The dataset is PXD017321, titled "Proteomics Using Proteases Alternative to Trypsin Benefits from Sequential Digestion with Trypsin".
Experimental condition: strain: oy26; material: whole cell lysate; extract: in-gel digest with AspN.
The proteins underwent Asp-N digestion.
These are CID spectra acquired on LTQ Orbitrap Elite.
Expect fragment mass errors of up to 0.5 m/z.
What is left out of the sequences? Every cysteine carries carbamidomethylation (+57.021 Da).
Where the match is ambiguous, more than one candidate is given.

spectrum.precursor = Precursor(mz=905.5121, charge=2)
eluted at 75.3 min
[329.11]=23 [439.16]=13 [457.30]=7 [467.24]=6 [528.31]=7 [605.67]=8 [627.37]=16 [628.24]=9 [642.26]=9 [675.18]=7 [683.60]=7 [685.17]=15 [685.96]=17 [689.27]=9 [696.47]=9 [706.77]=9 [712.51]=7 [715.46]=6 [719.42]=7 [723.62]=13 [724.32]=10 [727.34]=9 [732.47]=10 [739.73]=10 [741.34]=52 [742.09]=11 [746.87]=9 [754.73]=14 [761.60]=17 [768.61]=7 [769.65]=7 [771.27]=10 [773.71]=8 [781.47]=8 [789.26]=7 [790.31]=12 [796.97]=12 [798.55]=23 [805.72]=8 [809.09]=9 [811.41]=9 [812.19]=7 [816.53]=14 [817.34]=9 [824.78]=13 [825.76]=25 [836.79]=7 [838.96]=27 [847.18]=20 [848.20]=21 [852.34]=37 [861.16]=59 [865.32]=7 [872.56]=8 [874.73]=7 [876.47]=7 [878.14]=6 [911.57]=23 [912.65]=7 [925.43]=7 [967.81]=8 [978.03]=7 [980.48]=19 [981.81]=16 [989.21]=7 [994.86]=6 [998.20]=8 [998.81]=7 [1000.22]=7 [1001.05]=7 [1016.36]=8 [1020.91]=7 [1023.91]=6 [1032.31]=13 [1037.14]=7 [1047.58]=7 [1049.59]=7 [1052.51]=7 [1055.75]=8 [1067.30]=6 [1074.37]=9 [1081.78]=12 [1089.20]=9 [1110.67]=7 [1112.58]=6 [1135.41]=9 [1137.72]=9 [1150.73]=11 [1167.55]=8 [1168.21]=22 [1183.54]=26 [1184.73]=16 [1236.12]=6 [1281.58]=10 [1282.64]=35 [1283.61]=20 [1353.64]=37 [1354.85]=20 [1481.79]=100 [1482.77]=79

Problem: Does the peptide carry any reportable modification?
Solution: The answer is no.

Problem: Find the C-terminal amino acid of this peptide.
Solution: A (alanine).

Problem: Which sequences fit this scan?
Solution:
1) DITAKRLLSGQVAQPAAA, probability 99%

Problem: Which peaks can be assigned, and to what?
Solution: 329.11 y4; 457.30 y5; 528.31 y6; 627.37 y7; 1281.58 y13; 848.20 y17++; 685.17 b6; 798.55 b7; 911.57 b8; 1055.75 b10; 1183.54 b11; 1282.64 b12; 1353.64 b13; 1481.79 b14; 861.16 b17++; 439.16 y5-H2O; 781.47 b7-NH3; 980.48 b9-H2O; 741.34 y15++ or b14++; 912.65 b8 isotope; 1184.73 b11 isotope; 1283.61 b12 isotope; 1482.77 b14 isotope

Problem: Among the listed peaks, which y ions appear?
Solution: y4, y5, y6, y7, y13 and y17.

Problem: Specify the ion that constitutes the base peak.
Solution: The signal at m/z 1481.79 is annotated b14: the first 14 residues (DITAKRLLSGQVAQ), charge 1+.